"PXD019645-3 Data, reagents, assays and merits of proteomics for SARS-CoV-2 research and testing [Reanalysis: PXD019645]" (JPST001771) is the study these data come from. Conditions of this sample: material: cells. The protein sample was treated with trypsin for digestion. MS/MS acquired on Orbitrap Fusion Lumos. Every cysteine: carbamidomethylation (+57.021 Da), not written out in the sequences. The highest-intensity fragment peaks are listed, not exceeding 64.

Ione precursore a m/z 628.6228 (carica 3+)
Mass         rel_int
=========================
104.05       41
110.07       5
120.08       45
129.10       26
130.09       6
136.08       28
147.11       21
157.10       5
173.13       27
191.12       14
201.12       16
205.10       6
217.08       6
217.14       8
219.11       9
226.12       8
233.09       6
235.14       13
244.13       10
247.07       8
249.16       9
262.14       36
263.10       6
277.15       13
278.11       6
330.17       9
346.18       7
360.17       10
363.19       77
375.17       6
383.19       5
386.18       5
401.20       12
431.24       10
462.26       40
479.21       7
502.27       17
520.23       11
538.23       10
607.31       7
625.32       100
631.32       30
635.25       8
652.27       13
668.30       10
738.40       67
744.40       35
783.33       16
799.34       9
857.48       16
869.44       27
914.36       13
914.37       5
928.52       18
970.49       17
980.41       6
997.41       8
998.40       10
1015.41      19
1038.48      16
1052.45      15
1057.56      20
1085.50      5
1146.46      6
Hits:
* MDKYNFDTMIYVTDK (near certain, 99%)
Modifications: none
Formula: C84H126N18O27S2
Cleavages seen: 13 of 14
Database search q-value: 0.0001
Measured neutral mass: 1882.847 Da
Residues whose order the peaks leave open: M1-D2
Annotation: 104.05 Imm-M; 120.08 Imm-F; 129.10 y_1-H2O; 130.09 y_1-NH3; 136.08 Imm-Y; 147.11 y_1; 173.13 VT-CO internal; 201.12 VT internal; 205.10 TM-CO internal; 217.08 DT internal; 233.09 TM internal; 244.13 y_2-H2O; 247.07 b_2; 249.16 IY-CO internal; 262.14 y_2; 263.10 FD internal; 277.15 IY internal; 278.11 YN internal; 346.18 TMI internal; 363.19 y_3; 375.17 b_3; 462.26 y_4; 479.21 YVTD internal; 520.23 b_4-H2O; 538.23 b_4; 607.31 y_5-H2O; 625.32 y_5; 635.25 b_5-NH3; 652.27 b_5; 738.40 y_6; 799.34 b_6; 869.44 y_7; 914.37 b_7; 970.49 y_8; 997.41 b_8-H2O; 998.40 b_8-NH3; 1015.41 b_8; 1085.50 y_9; 1146.46 b_9